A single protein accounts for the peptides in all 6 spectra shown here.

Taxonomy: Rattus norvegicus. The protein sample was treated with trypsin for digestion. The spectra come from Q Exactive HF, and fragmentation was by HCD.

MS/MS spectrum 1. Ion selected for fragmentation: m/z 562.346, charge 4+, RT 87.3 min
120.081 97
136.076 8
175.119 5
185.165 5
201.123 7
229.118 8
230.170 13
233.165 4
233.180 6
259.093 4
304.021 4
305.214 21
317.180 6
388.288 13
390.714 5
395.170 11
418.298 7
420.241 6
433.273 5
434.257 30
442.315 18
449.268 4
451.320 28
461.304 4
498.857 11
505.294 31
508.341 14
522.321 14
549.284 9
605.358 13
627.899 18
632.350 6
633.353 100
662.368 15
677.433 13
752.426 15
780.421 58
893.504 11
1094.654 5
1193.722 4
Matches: {"[TMTpro]-EAQFLVEELK[TMTpro]K[TMTpro]": "99%"}
Identified fragments: imm. F at 120.081 | internal VE-CO at 201.123 | internal VE at 229.118 | internal EE at 259.093 | tag ion at 305.214 | b1+ at 434.257 | y2++ at 442.315 | y1+ at 451.320 | y3++ at 498.857 | b2+ at 505.294 | a3+ at 605.358 | y5++ at 627.899 | b3+ at 633.353 | y6++ at 677.433 | a4+ at 752.426 | b4+ at 780.421 | b5+ at 893.504

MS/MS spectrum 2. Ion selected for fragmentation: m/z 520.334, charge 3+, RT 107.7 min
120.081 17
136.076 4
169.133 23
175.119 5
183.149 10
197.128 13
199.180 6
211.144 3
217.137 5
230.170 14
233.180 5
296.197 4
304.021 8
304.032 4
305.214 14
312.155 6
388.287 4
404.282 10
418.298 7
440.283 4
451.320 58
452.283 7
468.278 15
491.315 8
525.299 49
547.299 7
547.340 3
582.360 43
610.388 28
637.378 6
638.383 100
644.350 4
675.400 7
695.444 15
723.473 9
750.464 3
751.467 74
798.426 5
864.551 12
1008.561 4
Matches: {"[TMTpro]-YGLLILMK[TMTpro]": "99%"}
Identified fragments: imm. Y at 136.076 | tag ion at 305.214 | a1+ at 440.283 | y1+ at 451.320 | b1+ at 468.278 | b2+ at 525.299 | y2+ at 582.360 | a3+ at 610.388 | b3+ at 638.383 | y3+ at 695.444 | a4+ at 723.473 | b4+ at 751.467 | b5+ at 864.551

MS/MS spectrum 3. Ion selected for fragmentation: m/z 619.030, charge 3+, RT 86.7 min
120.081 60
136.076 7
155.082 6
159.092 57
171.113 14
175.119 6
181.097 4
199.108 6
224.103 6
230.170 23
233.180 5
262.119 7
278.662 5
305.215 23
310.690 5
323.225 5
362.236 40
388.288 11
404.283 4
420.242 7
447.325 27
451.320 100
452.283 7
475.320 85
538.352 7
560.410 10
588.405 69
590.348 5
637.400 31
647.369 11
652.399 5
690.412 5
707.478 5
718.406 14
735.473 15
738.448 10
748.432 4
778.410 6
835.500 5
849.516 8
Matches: {"[TMTpro]-GIIFNNGPTWK[TMTpro]": "99%"}
Identified fragments: imm. F at 120.081 | internal GP at 155.082 | imm. W at 159.092 | internal PT-CO at 171.113 | internal PT-H2O at 181.097 | internal PT at 199.108 | internal FN at 262.119 | tag ion at 305.215 | y2-NH3++ at 310.690 | b1+ at 362.236 | a2+ at 447.325 | y1+ at 451.320 | b2+ at 475.320 | a3+ at 560.410 | b3+ at 588.405 | y2+ at 637.400 | a4+ at 707.478 | b4+ at 735.473 | y3+ at 738.448 | y4+ at 835.500 | b5+ at 849.516

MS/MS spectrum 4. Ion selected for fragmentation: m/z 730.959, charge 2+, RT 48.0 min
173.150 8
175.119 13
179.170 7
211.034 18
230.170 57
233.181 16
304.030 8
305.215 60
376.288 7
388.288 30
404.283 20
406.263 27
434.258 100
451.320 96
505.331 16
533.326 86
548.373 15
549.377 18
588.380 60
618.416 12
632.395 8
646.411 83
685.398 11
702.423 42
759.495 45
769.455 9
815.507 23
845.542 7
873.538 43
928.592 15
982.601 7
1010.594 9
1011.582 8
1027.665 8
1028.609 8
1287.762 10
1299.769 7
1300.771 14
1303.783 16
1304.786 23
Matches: {"[TMTpro]-EVLLNHK[TMTpro]": "99%"}
Identified fragments: tag ion at 305.215 | a1+ at 406.263 | b1+ at 434.258 | y1+ at 451.320 | a2+ at 505.331 | b2+ at 533.326 | y2+ at 588.380 | a3+ at 618.416 | b3+ at 646.411 | y3-NH3+ at 685.398 | y3+ at 702.423 | b4+ at 759.495 | y4+ at 815.507 | a5+ at 845.542 | b5+ at 873.538 | y5+ at 928.592 | a6+ at 982.601 | b6+ at 1010.594 | y6+ at 1027.665

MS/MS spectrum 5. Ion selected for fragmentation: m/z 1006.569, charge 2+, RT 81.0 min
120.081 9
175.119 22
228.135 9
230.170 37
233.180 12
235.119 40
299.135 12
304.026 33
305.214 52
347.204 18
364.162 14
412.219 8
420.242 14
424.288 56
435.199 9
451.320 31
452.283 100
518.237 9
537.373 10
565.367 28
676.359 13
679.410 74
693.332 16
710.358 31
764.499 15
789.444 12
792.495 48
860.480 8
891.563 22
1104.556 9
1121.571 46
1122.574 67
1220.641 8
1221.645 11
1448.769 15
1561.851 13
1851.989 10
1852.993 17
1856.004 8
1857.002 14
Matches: {"[TMTpro]-FINLVPSNLPHEATR": "99%"}
Identified fragments: imm. F at 120.081 | y1+ at 175.119 | internal IN at 228.135 | internal PH at 235.119 | internal PSN at 299.135 | tag ion at 305.214 | y3+ at 347.204 | internal PHE at 364.162 | internal PSNL at 412.219 | a1+ at 424.288 | internal PHEA at 435.199 | b1+ at 452.283 | a2+ at 537.373 | b2+ at 565.367 | b3+ at 679.410 | y6-NH3+ at 693.332 | y6+ at 710.358 | a4+ at 764.499 | b4+ at 792.495 | b13-NH3++ at 860.480 | b5+ at 891.563 | y10+ at 1121.571 | y11+ at 1220.641 | y11+ iso1 at 1221.645

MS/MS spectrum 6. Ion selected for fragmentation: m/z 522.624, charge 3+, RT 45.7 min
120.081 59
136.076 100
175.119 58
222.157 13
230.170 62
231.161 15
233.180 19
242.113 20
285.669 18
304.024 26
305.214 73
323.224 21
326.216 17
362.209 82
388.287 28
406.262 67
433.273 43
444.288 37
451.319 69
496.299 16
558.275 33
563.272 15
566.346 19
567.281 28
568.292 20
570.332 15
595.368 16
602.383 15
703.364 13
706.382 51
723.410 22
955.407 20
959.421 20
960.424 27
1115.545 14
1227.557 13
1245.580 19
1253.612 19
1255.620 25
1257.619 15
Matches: {"[TMTpro]-RFDYNDK[TMTpro]": "98%"}
Identified fragments: imm. F at 120.081 | imm. Y at 136.076 | b1++ at 231.161 | tag ion at 305.214 | b3++ at 362.209 | y1+ at 451.319 | b6++ at 558.275 | y2+ at 566.346 | b3-NH3+ at 706.382 | b3+ at 723.410 | b6+ at 1115.545

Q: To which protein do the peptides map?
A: Cytochrome P450 2E1 (Cyp2e1, P05182).

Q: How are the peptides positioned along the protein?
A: EVLLNHK (88-94), GIIFNNGPTWK (113-123), EAQFLVEELKK (150-160), RFDYNDK (188-194), YGLLILMK (310-317), FINLVPSNLPHEATR (360-374).

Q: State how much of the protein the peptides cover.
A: 12% of the sequence (59 out of 493 residues).